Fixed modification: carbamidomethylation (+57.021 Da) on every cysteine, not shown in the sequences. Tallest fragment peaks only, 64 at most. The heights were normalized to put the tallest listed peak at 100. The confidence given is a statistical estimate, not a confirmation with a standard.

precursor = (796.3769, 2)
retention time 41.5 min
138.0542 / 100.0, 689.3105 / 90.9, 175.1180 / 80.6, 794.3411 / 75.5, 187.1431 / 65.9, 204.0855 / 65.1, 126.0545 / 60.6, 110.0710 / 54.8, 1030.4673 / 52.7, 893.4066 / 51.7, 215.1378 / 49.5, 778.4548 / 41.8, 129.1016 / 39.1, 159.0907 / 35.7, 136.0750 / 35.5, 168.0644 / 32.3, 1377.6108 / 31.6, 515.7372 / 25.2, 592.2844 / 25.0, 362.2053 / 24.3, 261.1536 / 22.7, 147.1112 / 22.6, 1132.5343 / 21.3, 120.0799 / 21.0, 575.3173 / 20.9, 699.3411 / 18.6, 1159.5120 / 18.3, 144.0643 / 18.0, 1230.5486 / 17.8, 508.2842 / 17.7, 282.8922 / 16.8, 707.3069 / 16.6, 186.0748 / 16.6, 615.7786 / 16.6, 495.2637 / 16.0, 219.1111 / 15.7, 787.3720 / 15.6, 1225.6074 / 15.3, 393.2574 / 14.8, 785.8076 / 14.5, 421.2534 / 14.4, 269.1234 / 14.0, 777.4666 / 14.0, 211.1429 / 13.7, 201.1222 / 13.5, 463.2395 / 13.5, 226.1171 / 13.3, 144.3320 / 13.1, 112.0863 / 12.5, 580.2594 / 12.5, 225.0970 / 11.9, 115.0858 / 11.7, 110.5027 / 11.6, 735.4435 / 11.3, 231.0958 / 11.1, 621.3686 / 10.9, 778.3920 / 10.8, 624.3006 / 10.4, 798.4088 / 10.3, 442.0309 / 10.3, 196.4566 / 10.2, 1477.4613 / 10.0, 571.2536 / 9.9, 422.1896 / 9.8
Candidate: TIFAEHVSDECKR
Conf.: 99%
Not ruled out: none close
Mods: only the fixed ones | Molecular formula: C67H106N20O23S | Theoretical neutral mass: 1590.7460 Da | Precursor error: -4.3 ppm | Bond coverage: 10 of 12 | Protein match: Large ribosomal subunit protein uL3 (RPL3, A0A671X145) | Residues: 116-128 | Taxon: Sparus aurata | Order taken from the database: T1-I2, C11-K12
Explained peaks: {"y11++": 689.3105, "y1": 175.1180, "y6": 794.3411, "a2": 187.1431, "imm(H)": 110.0710, "y8": 1030.4673, "y7": 893.4066, "b2": 215.1378, "y11": 1377.6108, "y8++": 515.7372, "y4": 592.2844, "b3": 362.2053, "imm(F)": 120.0799, "b6": 699.3411, "y9": 1159.5120, "y10": 1230.5486, "y5": 707.3069, "y10++": 615.7786, "int FA": 219.1111, "prec-H2O++": 787.3720, "y3": 463.2395, "imm(R-NH3)": 112.0863, "y9++": 580.2594, "b7": 798.4088, "y9-H2O++": 571.2536}

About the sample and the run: The sample was sourced from Sparus aurata. Sample conditions: material: skin mucus; treatment: hypoxia. The proteins had been digested by trypsin. Data acquired on Q Exactive.